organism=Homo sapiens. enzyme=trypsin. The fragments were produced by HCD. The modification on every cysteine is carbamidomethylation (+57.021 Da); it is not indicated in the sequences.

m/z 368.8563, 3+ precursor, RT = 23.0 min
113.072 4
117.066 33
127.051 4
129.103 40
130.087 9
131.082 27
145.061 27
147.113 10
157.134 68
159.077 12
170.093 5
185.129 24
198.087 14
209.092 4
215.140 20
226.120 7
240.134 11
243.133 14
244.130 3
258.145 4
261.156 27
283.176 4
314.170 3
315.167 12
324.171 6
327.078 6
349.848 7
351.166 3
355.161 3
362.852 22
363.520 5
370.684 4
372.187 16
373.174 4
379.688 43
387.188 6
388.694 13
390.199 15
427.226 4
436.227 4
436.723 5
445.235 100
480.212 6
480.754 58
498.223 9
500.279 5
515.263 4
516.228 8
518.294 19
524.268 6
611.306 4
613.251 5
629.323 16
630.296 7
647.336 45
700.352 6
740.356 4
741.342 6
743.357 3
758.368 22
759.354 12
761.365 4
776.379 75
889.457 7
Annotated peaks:
- 147.113: y1+
- 261.156: y2+
- 131.082: y2++
- 390.199: y3+
- 518.294: y4+
- 647.336: y5+
- 324.171: y5++
- 776.379: y6+
- 388.694: y6++
- 889.457: y7+
- 445.235: y7++
- 480.754: y8++
- 524.268: y9++
- 349.848: y9+++
- 145.061: b2+
- 129.103: y1-H2O+
- 130.087: y1-NH3+
- 244.130: y2-NH3+
- 372.187: y3-H2O+
- 373.174: y3-NH3+
- 500.279: y4-H2O+
- 629.323: y5-H2O+
- 315.167: y5-H2O++
- 758.368: y6-H2O+
- 759.354: y6-NH3+
- 379.688: y6-H2O++
- 436.227: y7-H2O++
- 436.723: y7-NH3++
- 515.263: y9-H2O++
- 127.051: b2-H2O+
- 198.087: b3-H2O+
- 117.066: a2+
- 362.852: precursor-H2O+++
- 157.134: int. AL-CO
- 159.077: int. SA
- 185.129: int. AL
- 215.140: int. LE-CO
- 240.134: int. EK-H2O
- 243.133: int. LE
- 258.145: int. EK
- 314.170: int. ALE
- 387.188: int. EEK
- 516.228: int. EEKE
Call: GSALEEKENK
Confidence in the match: 99%
Next best: none close
Modifications: none; Formula: C45H77N13O19; Error: +1.1 ppm; Share of listed intensity explained: 90%; Protein: Tumor necrosis factor ligand superfamily member 13B (TNFSF13B, Q9Y275); Neutral mass: 1103.547 Da